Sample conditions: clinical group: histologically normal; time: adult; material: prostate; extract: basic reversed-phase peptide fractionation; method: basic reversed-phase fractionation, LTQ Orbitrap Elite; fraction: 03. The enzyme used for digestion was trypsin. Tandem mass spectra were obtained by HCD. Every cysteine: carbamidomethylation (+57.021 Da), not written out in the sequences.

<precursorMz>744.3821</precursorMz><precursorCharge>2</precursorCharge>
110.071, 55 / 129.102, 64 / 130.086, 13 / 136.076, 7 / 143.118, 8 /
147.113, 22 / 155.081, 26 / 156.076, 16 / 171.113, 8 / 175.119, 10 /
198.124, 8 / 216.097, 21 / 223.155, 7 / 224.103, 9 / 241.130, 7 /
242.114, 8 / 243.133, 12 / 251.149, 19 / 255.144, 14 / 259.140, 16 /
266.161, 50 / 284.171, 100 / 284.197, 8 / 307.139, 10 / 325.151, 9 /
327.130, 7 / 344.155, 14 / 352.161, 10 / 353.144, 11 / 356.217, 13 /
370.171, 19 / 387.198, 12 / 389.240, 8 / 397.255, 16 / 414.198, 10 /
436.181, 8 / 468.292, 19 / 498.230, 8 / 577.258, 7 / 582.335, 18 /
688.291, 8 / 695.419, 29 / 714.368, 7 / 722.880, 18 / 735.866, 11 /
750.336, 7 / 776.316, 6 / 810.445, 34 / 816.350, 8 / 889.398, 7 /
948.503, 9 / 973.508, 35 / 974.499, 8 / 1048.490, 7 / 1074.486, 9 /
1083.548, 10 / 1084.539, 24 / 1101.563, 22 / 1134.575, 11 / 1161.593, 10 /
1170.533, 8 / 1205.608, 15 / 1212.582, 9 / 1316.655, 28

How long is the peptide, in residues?
It contains 12 residues.

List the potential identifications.
- (+43.01)-KSQQYDLNALHK (prob. 99%)

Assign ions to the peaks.
- 284.171: y2
- 129.102: y1-18
- 110.071: immonium H
- 266.161: y2-18
- 973.508: y8
- 810.445: y7
- 695.419: y6
- 1316.655: y11
- 1084.539: y9-17
- 1101.563: y9
- 147.113: y1
- 216.097: int(SQ)
- 251.149: int(LH)
- 468.292: y4
- 370.171: b3-17
- 582.335: y5
- 259.140: b2
- 397.255: y3
- 344.155: int(SQQ)
- 130.086: y1-17
- 387.198: b3
- 735.866: parent-17^2+
- 414.198: int(DLNA)
- 1083.548: y9-18
- 1074.486: b9-17
- 242.114: b2-17
- 498.230: b4-17
- 223.155: int(LH-28)
- 241.130: b2-18
- 889.398: b7-17
- 136.076: immonium Y
- 776.316: b6-17

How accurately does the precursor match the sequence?
We calculate m/z 744.3837, so the error is -2.1 ppm.

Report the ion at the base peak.
m/z 284.171 is assigned as y2, that is, the last 2 residues (HK), charge 1+.